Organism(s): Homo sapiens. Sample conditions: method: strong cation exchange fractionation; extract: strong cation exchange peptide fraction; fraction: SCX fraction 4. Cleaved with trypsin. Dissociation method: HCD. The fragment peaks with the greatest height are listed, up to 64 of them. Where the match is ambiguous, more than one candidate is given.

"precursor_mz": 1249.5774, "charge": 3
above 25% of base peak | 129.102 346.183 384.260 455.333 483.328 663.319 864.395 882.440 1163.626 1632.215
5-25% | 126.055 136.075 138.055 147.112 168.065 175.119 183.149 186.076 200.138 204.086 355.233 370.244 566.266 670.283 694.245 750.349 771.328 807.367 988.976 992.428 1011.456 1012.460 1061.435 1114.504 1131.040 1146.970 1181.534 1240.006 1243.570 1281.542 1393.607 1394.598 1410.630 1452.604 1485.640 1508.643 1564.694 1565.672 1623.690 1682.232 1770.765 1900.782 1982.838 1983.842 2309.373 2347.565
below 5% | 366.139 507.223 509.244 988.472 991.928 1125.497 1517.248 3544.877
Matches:
1) KAALVPNEERPMGTGPDPDGLDGNAELTETYC(cam)AEK selected as M+1 (prob. 80%)
2) KAALVPNEERPMGTGPDPDGLDGN(deam)AELTETYC(cam)AEK (prob. 10%)
Source protein: Fibroblast growth factor-binding protein 3 (FGFBP3, Q8TAT2)
Taxon: Homo sapiens
Fragment annotation (best match):
* 147.11 = y1
* 507.22 = y4
* 670.28 = y5
* 771.33 = y6
* 1114.50 = y9
* 1243.57 = y10
* 1485.64 = y13
* 1770.77 = y16
* 1982.84 = y18
* 991.93 = y18^2
* 1632.22 = y30^2
* 200.14 = b2
* 384.26 = b4
* 483.33 = b5
* 882.44 = b17^2
* 988.47 = b19^2
* 1131.04 = b22^2
* 129.10 = y1-H2O
* 1410.63 = y12-H2O
* 1623.69 = y30-NH3^2
* 455.33 = a5
* 355.23 = int(AALV)
* 136.08 = imm(Y)
* 988.98 = b19^2 isotope
* 992.43 = y18^2 isotope
* 1983.84 = y18 isotope